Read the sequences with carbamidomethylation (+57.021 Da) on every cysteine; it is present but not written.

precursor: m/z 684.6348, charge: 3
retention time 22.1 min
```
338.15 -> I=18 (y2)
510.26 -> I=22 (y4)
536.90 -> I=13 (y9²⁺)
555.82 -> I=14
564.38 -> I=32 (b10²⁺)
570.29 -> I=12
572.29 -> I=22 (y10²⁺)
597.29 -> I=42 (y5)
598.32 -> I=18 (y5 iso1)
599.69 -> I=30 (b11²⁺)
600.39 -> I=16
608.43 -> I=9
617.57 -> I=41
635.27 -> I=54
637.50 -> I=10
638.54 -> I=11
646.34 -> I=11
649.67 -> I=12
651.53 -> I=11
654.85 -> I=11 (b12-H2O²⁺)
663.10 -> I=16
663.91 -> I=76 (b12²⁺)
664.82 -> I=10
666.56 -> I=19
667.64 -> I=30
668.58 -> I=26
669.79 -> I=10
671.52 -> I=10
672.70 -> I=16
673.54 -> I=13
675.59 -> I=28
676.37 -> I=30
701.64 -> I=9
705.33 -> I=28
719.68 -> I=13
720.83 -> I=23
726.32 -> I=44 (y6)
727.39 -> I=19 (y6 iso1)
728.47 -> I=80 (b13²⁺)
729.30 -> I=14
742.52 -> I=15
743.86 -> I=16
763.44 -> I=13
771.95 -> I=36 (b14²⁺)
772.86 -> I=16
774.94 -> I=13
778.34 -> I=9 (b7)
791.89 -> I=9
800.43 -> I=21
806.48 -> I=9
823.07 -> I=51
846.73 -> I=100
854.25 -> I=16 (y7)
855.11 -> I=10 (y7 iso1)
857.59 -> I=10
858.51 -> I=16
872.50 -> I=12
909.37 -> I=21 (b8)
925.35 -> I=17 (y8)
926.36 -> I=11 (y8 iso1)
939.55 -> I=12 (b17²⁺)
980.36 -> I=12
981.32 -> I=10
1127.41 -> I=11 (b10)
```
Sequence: NIAHDNLMAM[+15.9949]AQESGDYR
Estimated confidence: very high
Alternative assignments: none
Modified residues: oxidation on M10

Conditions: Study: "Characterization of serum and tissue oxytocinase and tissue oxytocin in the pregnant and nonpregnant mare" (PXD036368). The sample comes from Equus caballus. The study characterizes oxytocinase (LNPEP) and oxytocin (OXT) in mares across reproductive states and tissues. For LC-MS/MS, SDS-PAGE gel bands at the expected molecular weights of LNPEP (about 115-150 kDa) and OXT (about 10-17 kDa) were excised from equine tissue extracts to confirm protein identity. Proteins were cut into peptides with trypsin. MS instrument: Orbitrap Fusion. Fragment masses are of low resolution, good to about 0.5 m/z.